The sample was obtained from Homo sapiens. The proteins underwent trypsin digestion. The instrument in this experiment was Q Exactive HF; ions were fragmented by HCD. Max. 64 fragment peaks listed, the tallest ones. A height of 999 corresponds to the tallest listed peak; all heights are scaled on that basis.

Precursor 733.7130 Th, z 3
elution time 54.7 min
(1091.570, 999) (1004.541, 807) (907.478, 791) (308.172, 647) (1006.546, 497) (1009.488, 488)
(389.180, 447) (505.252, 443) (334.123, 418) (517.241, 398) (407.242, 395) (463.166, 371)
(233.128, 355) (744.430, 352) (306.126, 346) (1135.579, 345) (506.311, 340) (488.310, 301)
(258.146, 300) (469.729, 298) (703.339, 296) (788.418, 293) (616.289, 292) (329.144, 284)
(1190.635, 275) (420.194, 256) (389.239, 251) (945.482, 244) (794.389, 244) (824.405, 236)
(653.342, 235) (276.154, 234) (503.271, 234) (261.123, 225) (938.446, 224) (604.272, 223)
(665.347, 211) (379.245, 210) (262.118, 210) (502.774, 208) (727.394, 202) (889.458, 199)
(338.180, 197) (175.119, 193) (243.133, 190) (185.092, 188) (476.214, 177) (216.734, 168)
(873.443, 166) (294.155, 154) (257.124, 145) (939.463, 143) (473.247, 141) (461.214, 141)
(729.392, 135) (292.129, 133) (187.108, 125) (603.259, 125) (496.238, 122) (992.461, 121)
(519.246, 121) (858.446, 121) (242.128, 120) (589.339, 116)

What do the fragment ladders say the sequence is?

The 3+ precursor at m/z 733.7130 corresponds to a neutral mass of 2198.117 Da.

The y ions, taken from the C-terminus, build up from water plus a proton (19.018):
y2 276.154: +257.136 = a gap (could be A + W, or E + K, or R + T, in either order)
y3 389.239: +113.085 = L/I
y4 488.310: +99.071 = V
y6 744.430: +256.120 = a gap consistent with Q + Q
y7 907.478: +163.048 = Y
y8 1004.541: +97.063 = P
y9 1091.570: +87.029 = S
y10 1190.635: +99.065 = V
Going from the last y ion to the whole peptide (MH+): 1008.49 = an unread stretch

b series, N-terminal residue first, counted from a proton (1.007):
b? 308.172: +307.165 = an unread stretch
b? 407.242: +99.070 = V
b? 506.311: +99.069 = V
b? 653.342: +147.031 = M(+15.99)
b? 824.405: +171.063 = a gap (could be G + N, in either order)
b? 938.446: +114.041 = N
b? 1009.488: +71.042 = A

Reading, N- to C-terminus: [gap 307.165]VVM[Oxidation][gap 171.063]NAVSPY[gap 256.120]VL[gap 257.136] (unresolved stretches are given as masses). Mass does not tell L from I, so L stands for either.

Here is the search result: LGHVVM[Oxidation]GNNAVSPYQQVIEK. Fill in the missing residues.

307.165 = LGH (calculated 307.164)
171.063 = GN (calculated 171.064)
256.120 = QQ (calculated 256.117)
257.136 = EK (calculated 257.138)
Its calculated mass is 2198.115 Da, and the precursor gives 2198.117.

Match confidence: firm
Assignments: y9 at 1091.570; y8 at 1004.541; y7 at 907.478; b3 at 308.172; b10 at 1009.488; internal PYQ at 389.180; b10²⁺ at 505.252; internal PYQQ at 517.241; b4 at 407.242; internal PY-CO at 233.128; y6 at 744.430; b5 at 506.311; y4 at 488.310; y2-H2O at 258.146; b9²⁺ at 469.729; y10 at 1190.635; y3 at 389.239; b8 at 824.405; b6 at 653.342; y2 at 276.154; y8²⁺ 13C at 503.271; internal PY at 261.123; b9 at 938.446; a4 at 379.245; y8²⁺ at 502.774; y6-NH3 at 727.394; internal IE at 243.133; internal SP at 185.092; internal SPYQ at 476.214; internal GHV at 294.155; internal QQ at 257.124; b9-NH3²⁺ at 461.214; internal PYQQVI at 729.392; internal YQ at 292.129; internal VS at 187.108; b10-H2O²⁺ at 496.238; b10-NH3 at 992.461